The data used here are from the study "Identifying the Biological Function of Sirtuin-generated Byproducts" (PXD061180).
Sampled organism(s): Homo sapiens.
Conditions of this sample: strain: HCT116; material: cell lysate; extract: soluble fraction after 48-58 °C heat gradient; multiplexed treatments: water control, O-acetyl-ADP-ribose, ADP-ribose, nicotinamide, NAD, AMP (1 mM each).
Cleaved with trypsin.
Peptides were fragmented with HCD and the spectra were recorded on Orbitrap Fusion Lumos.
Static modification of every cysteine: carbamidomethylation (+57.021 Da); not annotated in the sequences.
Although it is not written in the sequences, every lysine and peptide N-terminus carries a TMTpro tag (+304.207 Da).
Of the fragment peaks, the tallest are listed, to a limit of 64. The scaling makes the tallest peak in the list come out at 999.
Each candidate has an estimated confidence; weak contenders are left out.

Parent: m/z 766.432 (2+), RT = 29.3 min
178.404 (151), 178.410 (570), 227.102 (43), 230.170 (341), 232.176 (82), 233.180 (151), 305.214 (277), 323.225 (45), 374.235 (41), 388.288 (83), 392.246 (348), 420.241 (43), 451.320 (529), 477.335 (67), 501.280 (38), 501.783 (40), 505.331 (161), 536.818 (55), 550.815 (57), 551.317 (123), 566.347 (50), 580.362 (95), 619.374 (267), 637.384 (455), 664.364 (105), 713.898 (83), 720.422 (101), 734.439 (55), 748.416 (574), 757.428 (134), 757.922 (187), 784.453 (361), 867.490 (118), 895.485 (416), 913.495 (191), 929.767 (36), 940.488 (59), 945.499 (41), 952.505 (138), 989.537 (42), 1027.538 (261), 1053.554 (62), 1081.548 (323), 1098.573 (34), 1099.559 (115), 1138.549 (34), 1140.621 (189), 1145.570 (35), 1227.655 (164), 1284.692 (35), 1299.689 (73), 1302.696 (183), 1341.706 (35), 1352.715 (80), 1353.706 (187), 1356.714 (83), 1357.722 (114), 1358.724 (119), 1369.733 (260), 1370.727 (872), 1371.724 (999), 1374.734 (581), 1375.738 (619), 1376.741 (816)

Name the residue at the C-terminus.
Lysine, i.e. K.

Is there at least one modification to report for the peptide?
No, nothing to report.

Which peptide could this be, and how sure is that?
#1 SLNEFGEK: 99%

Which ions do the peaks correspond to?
{"451.320": "y1", "580.362": "y2", "637.384": "y3", "784.453": "y4", "913.495": "y5", "1027.538": "y6", "1140.621": "y7", "392.246": "b1", "505.331": "b2", "619.374": "b3", "748.416": "b4", "895.485": "b5", "952.505": "b6", "1081.548": "b7", "477.335": "a2", "720.422": "a4", "867.490": "a5", "1053.554": "a7", "757.428": "parent-18^2", "757.922": "parent-17^2", "305.214": "whole tag"}